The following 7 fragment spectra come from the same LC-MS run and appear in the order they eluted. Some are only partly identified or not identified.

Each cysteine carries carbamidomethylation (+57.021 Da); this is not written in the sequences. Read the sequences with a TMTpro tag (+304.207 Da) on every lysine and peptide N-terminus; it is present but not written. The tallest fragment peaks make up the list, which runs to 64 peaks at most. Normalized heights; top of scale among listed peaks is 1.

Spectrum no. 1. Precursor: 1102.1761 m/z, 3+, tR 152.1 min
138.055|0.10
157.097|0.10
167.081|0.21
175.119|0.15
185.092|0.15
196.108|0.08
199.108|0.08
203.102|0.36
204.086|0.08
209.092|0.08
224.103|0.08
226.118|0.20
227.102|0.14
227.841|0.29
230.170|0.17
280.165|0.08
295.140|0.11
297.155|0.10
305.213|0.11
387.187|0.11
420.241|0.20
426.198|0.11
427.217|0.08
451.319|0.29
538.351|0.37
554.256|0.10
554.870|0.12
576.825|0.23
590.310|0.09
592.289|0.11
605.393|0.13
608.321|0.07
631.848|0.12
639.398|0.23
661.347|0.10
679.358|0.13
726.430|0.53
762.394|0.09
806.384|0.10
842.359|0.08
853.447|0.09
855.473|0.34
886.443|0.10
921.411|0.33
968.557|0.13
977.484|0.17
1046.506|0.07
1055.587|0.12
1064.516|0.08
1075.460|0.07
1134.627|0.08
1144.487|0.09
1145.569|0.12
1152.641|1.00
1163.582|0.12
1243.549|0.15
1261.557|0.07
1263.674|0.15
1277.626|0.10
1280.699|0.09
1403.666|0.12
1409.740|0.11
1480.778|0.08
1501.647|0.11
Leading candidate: DTSAT[+79.9663]SQSVNGS[+79.9663]PQAEQPSLESTSK
ID confidence: tentative
Alternatives: DTSATS[+79.9663]QSVNGS[+79.9663]PQAEQPSLESTSK [tentative]
Too few site-determining ions to place the modification firmly.
Observed mass: 3303.506 Da
Peak annotations (top candidate): 1152.641 is y8; 726.430 is y4; 538.351 is y2; 855.473 is y5; 451.319 is y1; 576.825 is y8^2+; 639.398 is y3; 167.081 is int(PS-H2O); 226.118 is int(PQ); 420.241 is b1; 977.484 is b7-H3PO4; 1243.549 is b9-H2O; 1263.674 is y9-NH3; 185.092 is int(PS); 679.358 is b4; 968.557 is y6; 1055.587 is y7; 1163.582 is b9-H3PO4; 631.848 is y9-H2O^2+; 426.198 is int(PQAE); 1501.647 is b12-H3PO4; 305.213 is tag ion; 1409.740 is y10; 661.347 is b4-H2O; 554.256 is int(PQAEQ); 157.097 is int(PS-CO); 1277.626 is b10-H3PO4; 297.155 is int(PQA); 1280.699 is y9; 762.394 is b5-H3PO4; 853.447 is y13^2+; 1144.487 is b8-H2O; 590.310 is b3-H2O; 1064.516 is b8-H3PO4; 842.359 is b5-H2O; 1134.627 is y8-H2O; 1480.778 is y11; 427.217 is int(PSLE); 1261.557 is b9; 608.321 is b3; 1075.460 is b7

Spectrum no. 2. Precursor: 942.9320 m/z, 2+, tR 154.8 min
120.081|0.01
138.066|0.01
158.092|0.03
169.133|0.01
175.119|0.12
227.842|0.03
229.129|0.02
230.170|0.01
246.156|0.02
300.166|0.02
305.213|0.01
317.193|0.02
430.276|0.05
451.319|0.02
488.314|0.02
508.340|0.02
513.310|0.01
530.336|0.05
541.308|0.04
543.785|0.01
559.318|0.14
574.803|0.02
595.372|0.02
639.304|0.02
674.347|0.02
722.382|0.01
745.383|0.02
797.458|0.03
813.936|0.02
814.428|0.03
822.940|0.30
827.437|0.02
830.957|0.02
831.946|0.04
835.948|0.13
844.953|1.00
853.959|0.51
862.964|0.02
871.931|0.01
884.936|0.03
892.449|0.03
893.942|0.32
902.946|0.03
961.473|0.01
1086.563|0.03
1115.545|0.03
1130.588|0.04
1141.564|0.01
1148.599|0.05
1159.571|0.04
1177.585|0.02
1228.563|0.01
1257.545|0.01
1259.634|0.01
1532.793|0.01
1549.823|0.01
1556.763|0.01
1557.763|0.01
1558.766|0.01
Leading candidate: S[+79.9663]RPTS[+79.9663]FADELAAR
ID confidence: good
Alternatives: S[+79.9663]RPT[+79.9663]SFADELAAR [speculative]
Too few site-determining ions to place the modification firmly.
Observed mass: 1883.849 Da
Residues the ladder does not order: S1-R2, P3-S5
Peak annotations (top candidate): 893.942 is p-H3PO4^2+; 559.318 is y5; 175.119 is y1; 430.276 is y4; 530.336 is b2-H3PO4; 1159.571 is y11-H3PO4; 541.308 is y5-H2O; 892.449 is y8; 158.092 is y1-NH3; 229.129 is y2-NH3; 246.156 is y2; 317.193 is y3; 745.383 is y7; 300.166 is y3-NH3; 674.347 is y6; 961.473 is y9-H3PO4; 305.213 is tag ion; 1228.563 is b8-H3PO4; 1257.545 is y11; 120.081 is imm. F

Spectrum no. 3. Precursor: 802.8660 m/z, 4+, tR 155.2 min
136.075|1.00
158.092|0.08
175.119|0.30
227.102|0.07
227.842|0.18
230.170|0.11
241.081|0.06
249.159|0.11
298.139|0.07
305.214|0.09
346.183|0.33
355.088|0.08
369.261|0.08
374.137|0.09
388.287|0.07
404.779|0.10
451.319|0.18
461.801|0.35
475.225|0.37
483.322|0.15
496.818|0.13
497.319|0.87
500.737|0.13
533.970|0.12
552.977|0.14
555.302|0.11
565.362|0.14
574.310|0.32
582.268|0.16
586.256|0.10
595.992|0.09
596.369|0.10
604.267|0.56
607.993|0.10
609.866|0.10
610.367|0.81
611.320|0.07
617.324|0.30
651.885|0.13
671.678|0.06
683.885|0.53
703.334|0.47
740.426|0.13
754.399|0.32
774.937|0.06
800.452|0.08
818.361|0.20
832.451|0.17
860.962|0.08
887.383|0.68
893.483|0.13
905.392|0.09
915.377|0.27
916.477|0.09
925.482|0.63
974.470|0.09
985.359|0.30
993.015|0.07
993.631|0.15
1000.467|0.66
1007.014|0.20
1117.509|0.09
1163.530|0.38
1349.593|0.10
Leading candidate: KANAPEM[+15.9949]LS[+79.9663]DGEYIS[+79.9663]DVEEGNR
ID confidence: firm
Alternatives: -
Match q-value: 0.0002
Observed mass: 3207.435 Da
Residues the ladder does not order: P5-E6, S9-E12, Y13-I14, G20-N21
Peak annotations: 136.075 is imm. Y; 497.319 is b4^2+; 610.367 is b6^2+; 887.383 is y8-H3PO4; 1000.467 is y9-H3PO4; 925.482 is b12-H3PO4^2+; 604.267 is y5; 683.885 is b7^2+; 703.334 is y6; 1163.530 is y10-H3PO4; 475.225 is y4; 461.801 is b3^2+; 346.183 is y3; 175.119 is y1; 985.359 is y8; 818.361 is y7; 1007.014 is b13-H3PO4^2+; 832.451 is b10-H3PO4^2+; 582.268 is y10-H3PO4^2+; 993.631 is b4; 500.737 is y9-H3PO4^2+; 740.426 is b8^2+; 1349.593 is y12-H3PO4; 586.256 is y5-H2O; 404.779 is b2^2+; 305.214 is tag ion; 374.137 is int(PEM[+15.9949]); 974.470 is b12^2+; 860.962 is b11-H3PO4^2+; 158.092 is y1-NH3; 369.261 is b1^2+; 227.102 is int(PE); 298.139 is int(APE); 774.937 is b9-H3PO4^2+

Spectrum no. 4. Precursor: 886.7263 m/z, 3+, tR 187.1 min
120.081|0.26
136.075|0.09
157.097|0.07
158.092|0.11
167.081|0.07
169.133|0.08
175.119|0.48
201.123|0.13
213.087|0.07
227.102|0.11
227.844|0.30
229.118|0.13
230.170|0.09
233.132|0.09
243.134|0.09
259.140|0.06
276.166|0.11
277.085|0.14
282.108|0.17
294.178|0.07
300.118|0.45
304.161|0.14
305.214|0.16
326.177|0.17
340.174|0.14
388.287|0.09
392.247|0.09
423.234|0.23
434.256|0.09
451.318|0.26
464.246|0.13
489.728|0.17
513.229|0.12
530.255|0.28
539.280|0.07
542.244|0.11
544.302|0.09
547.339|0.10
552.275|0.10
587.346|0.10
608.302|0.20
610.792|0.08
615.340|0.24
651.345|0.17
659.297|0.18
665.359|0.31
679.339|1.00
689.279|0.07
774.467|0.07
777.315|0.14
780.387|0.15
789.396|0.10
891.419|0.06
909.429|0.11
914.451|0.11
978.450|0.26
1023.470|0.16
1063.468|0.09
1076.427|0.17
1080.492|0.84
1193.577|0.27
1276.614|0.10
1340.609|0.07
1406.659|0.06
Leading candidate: SM[+15.9949]S[+79.9663]APSDLEM[+15.9949]IGNEDLEFTR
ID confidence: firm
Alternatives: -
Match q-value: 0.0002
Observed mass: 2657.157 Da
Residues the ladder does not order: S3-A4, P5-D7, L8-E9
Peak annotations: 679.339 is b4-H3PO4; 1080.492 is y9; 175.119 is y1; 300.118 is int(PSD); 665.359 is y5; 1193.577 is y10; 120.081 is imm. F; 978.450 is b7-H3PO4; 423.234 is y3; 608.302 is b3-H3PO4; 1076.427 is b7; 282.108 is int(PSD-H2O); 305.214 is tag ion; 1023.470 is y8; 780.387 is y6; 777.315 is b4; 277.085 is int(EM[+15.9949]); 201.123 is int(DL-CO); 229.118 is int(DL); 909.429 is y7; 542.244 is int(PSDLE); 276.166 is y2; 158.092 is y1-NH3; 552.275 is y4; 1276.614 is y11-CH4SO; 392.247 is b1; 243.134 is int(LE); 1063.468 is y9-NH3; 689.279 is int(PSDLEM[+15.9949]); 539.280 is b2; 1340.609 is y11; 259.140 is y2-NH3; 891.419 is y7-H2O

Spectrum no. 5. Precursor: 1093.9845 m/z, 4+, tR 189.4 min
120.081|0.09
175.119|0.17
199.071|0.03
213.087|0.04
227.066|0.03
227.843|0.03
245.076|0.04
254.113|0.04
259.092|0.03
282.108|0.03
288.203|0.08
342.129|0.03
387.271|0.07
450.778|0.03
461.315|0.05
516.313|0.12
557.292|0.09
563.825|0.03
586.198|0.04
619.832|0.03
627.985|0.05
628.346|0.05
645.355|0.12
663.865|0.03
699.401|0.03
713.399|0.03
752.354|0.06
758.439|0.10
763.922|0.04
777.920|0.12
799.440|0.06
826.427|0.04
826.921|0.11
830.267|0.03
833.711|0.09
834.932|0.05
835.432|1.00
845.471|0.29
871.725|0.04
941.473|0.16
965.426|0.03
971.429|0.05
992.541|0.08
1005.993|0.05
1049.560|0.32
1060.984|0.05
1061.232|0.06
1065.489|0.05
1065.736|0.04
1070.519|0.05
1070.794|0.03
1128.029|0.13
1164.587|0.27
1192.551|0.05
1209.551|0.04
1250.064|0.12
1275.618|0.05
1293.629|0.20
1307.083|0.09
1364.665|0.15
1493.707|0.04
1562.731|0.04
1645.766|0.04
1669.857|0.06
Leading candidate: RPWRPEEAVEDPDEEDEDNTS[+79.9663]EAENGFSLEEVLR
ID confidence: fair
Alternatives: RPWRPEEAVEDPDEEDEDNT[+79.9663]SEAENGFSLEEVLR [speculative]
Too few site-determining ions to place the modification firmly.
Observed mass: 4371.909 Da
Peak annotations (top candidate): 835.432 is b11^2+; 1049.560 is y9; 845.471 is y7; 175.119 is y1; 941.473 is b13^2+; 1128.029 is b16^2+; 645.355 is y5; 1250.064 is b18^2+; 516.313 is y4; 777.920 is b10^2+; 826.921 is b11-NH3^2+; 758.439 is y6; 1307.083 is b19^2+; 120.081 is imm. F; 557.292 is b11^3+; 833.711 is b18^3+; 992.541 is y8; 288.203 is y2; 387.271 is y3; 752.354 is b16^3+; 1669.857 is b11; 1070.519 is b15^2+; 1192.551 is b17^2+; 1275.618 is y11-NH3; 627.985 is b13^3+; 628.346 is b7^2+; 461.315 is b1; 1005.993 is b14^2+; 586.198 is int(PDEED); 245.076 is int(ED); 213.087 is int(DP); 826.427 is b11-H2O^2+; 871.725 is b19^3+; 713.399 is b9^2+; 227.066 is int(ED-H2O); 663.865 is b8^2+; 342.129 is int(EDP); 563.825 is b6^2+; 619.832 is b7-NH3^2+; 450.778 is b4^2+; 259.092 is int(EE)

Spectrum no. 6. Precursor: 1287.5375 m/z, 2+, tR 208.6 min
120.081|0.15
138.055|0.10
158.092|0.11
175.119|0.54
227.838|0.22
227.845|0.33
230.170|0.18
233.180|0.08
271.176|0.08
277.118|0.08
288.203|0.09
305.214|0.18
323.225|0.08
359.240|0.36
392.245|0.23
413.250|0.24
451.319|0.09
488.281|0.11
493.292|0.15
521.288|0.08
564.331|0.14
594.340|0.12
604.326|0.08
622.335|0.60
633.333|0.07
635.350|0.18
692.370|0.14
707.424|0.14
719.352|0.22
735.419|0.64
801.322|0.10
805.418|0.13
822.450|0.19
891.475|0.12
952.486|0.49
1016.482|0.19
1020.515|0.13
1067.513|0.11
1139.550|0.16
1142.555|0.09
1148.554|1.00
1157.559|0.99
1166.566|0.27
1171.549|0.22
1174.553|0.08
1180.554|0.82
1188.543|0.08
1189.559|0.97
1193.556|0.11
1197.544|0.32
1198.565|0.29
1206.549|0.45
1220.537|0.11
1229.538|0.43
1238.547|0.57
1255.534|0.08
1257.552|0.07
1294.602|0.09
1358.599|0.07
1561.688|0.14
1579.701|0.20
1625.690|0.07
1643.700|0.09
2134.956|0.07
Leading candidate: STEISS[+79.9663]ETGS[+79.9663]DFSM[+15.9949]FEALR
ID confidence: good
Alternatives: STEISS[+79.9663]ET[+79.9663]GSDFSM[+15.9949]FEALR [speculative]
Too few site-determining ions to place the modification firmly.
Observed mass: 2573.060 Da
Residues the ladder does not order: S6-D11, F12-M14
Peak annotations (top candidate): 735.419 is b4; 622.335 is b3; 1238.547 is p-H3PO4^2+; 175.119 is y1; 952.486 is y8-CH4SO; 359.240 is y3; 392.245 is b1; 1016.482 is y8; 822.450 is b5; 305.214 is tag ion; 635.350 is y5; 493.292 is b2; 120.081 is imm. F; 707.424 is a4; 805.418 is y7-CH4SO; 1020.515 is b7-H3PO4; 891.475 is b6-H3PO4; 594.340 is a3; 1067.513 is y9-CH4SO; 488.281 is y4; 158.092 is y1-NH3; 288.203 is y2; 1255.534 is p-CH4SO^2+; 604.326 is b3-H2O; 271.176 is y2-NH3; 1257.552 is y11-H3PO4; 1358.599 is y12-H3PO4

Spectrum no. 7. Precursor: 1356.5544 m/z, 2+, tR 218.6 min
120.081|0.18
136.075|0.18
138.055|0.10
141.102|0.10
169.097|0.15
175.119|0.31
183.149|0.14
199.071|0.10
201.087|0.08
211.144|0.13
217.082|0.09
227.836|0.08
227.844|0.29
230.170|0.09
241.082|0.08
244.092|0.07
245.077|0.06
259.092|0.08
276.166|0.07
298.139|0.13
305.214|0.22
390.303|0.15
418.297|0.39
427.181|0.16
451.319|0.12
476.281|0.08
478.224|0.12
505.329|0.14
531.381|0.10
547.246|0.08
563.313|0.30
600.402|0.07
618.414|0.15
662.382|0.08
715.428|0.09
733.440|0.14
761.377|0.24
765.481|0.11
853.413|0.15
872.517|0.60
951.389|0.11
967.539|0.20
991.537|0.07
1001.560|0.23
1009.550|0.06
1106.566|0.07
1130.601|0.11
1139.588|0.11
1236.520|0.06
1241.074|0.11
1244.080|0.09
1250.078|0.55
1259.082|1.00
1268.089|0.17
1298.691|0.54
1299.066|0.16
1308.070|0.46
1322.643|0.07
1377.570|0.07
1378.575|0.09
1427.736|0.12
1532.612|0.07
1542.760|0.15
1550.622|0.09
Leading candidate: LSLFSDGDS[+79.9663]SESEDTLS[+79.9663]SSER
ID confidence: tentative
Alternatives: LSLFSDGDSS[+79.9663]ESEDTLS[+79.9663]SSER [speculative]; LSLFSDGDSSES[+79.9663]EDTLS[+79.9663]SSER [speculative]
Too few site-determining ions to place the modification firmly.
Observed mass: 2711.094 Da
Peak annotations (top candidate): 418.297 is b1; 175.119 is y1; 761.377 is y7-H3PO4; 305.214 is tag ion; 967.539 is b6; 120.081 is imm. F; 390.303 is a1; 618.414 is b3; 505.329 is b2; 478.224 is y4; 1139.588 is b8; 765.481 is b4; 547.246 is y5-H3PO4; 600.402 is b3-H2O

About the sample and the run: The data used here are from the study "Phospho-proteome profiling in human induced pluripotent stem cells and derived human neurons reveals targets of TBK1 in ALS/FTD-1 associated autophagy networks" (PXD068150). Material from Homo sapiens was analysed. Experimental condition: method: TMTpro 18-plex, Orbitrap HCD MS2. The enzyme used for digestion was trypsin. Fragmentation method: HCD.